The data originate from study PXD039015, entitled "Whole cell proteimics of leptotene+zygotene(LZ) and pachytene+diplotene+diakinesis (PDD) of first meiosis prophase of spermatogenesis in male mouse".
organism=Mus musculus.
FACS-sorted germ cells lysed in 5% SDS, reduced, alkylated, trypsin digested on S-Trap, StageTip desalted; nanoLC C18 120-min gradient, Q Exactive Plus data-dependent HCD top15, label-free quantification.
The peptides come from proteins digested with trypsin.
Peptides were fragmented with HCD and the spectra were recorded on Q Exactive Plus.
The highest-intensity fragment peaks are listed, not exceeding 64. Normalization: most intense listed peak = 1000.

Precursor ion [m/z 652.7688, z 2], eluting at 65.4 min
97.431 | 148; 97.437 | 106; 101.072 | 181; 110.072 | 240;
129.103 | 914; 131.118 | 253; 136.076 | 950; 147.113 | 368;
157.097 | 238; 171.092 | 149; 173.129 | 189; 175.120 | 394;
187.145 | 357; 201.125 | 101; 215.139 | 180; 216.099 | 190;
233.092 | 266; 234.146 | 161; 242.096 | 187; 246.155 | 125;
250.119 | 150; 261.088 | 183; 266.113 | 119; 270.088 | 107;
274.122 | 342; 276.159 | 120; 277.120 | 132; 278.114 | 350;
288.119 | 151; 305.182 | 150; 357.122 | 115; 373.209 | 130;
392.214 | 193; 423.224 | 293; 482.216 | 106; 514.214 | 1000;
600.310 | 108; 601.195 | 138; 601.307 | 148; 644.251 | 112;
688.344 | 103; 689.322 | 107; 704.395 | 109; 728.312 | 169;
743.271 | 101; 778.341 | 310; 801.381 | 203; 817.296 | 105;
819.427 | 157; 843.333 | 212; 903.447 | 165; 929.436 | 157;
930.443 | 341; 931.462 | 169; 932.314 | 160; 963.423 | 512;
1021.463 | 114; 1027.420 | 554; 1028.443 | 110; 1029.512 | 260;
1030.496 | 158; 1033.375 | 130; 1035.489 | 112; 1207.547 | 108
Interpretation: YNPSDSMM[Oxidation]STR
Match probability: 45%
Other candidates: YNPSDSM[Oxidation]MSTR (confidence 45%)
The site of the modification is ambiguous.
Source protein: Synaptonemal complex protein 2 (Sycp2, Q9CUU3); Precursor neutral mass: 1303.523 Da
Peak assignments (first sequence): 175.120 = y1+ +R, 728.312 = y6+, 843.333 = y7+ +D, 1027.420 = y9+ +PS, 514.214 = y9++, 278.114 = b2+ +YN, 963.423 = y9-CH4SO+, 482.216 = y9-CH4SO++, 261.088 = b2-NH3+, 250.119 = a2+, 644.251 = parent-NH3++, 136.076 = imm(Y)